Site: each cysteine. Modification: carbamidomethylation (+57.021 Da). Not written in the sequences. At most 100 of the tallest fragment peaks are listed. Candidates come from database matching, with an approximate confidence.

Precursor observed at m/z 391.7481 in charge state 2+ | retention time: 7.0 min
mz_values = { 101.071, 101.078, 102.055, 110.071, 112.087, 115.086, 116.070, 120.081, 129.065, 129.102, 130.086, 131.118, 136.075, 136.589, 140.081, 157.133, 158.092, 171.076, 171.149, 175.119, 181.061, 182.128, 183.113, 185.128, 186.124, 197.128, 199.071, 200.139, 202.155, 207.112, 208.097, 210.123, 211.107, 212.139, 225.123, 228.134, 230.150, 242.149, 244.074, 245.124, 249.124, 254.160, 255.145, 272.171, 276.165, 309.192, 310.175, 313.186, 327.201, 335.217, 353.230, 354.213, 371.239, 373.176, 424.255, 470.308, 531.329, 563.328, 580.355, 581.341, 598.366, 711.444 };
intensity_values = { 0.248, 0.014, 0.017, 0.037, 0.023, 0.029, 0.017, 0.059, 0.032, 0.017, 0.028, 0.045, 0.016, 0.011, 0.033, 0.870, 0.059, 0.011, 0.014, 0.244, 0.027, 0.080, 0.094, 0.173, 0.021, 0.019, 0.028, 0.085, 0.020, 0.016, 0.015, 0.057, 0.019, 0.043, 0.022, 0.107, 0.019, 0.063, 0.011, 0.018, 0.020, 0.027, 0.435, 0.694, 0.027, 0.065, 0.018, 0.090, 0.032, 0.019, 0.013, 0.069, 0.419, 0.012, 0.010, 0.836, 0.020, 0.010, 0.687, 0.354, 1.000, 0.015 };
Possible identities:
* ALQVVPR | 99%
Formula: C35H63N11O9
Explained intensity: 77%
Bonds covered: 6 of 6
Marked peaks:
| m/z | ion |
|---|---|
| 175.119 | y1 |
| 272.171 | y2 |
| 371.239 | y3 |
| 470.308 | y4 |
| 598.366 | y5 |
| 711.444 | y6 |
| 185.128 | b2 |
| 313.186 | b3 |
| 158.092 | y1-NH3 |
| 254.160 | y2-H2O |
| 255.145 | y2-NH3 |
| 353.230 | y3-H2O |
| 354.213 | y3-NH3 |
| 581.341 | y5-NH3 |
| 157.133 | a2 |
| 197.128 | int(VP) |
| 200.139 | int(QV-CO) |
| 228.134 | int(QV) |
| 242.149 | int(LQ) |
| 327.201 | int(QVV) |
| 424.255 | int(QVVP) |
| 101.071 | Imm-Q |
| 112.087 | Imm-R-NH3 |

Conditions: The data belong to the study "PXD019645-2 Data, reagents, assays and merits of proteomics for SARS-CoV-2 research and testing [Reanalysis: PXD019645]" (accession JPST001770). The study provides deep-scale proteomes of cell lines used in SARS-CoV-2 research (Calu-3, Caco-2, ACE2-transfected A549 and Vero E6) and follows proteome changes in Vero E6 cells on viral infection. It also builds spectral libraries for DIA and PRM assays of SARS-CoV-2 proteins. Protease used: trypsin. What were the spectra measured on? Orbitrap Fusion Lumos.